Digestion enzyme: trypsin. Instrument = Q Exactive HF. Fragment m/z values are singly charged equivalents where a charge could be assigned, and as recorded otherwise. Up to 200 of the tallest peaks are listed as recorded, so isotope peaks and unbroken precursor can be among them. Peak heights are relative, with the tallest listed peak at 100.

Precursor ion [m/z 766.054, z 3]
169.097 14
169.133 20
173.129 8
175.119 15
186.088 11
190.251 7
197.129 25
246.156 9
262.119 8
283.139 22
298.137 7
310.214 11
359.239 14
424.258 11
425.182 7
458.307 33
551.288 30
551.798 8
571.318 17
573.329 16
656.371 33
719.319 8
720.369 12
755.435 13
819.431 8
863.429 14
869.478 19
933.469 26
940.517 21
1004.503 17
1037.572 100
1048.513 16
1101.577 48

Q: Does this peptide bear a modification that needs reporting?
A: The answer is yes: oxidation on M15.

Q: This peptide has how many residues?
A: Residues: 20.

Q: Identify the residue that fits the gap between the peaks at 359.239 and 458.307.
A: Gap of 99.068 observed, consistent with residue mass 99.068 for valine (V).

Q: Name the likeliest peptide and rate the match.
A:
  PVLNFYEANFPANVM[Oxidation]DVIAR 99%

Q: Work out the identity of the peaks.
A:
  175.119 y1
  246.156 y2
  359.239 y3
  458.307 y4
  573.329 y5
  720.369 y6
  819.431 y7
  933.469 y8
  1004.503 y9
  1101.577 y10
  551.288 y10(2+)
  197.129 b2
  310.214 b3
  424.258 b4
  571.318 b5
  863.429 b7
  1048.513 b9
  656.371 y6-CH4SO
  755.435 y7-CH4SO
  869.478 y8-CH4SO
  940.517 y9-CH4SO
  1037.572 y10-CH4SO
  169.133 a2
  169.097 internal PA
  186.088 internal AN
  262.119 internal NF
  283.139 internal PAN
  425.182 internal NFY

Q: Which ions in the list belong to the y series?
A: y1, y2, y3, y4, y5, y6, y7, y8, y9 and y10.

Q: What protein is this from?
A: Probable ATP-dependent RNA helicase DDX5 (DDX5, P17844), residues 92 to 111.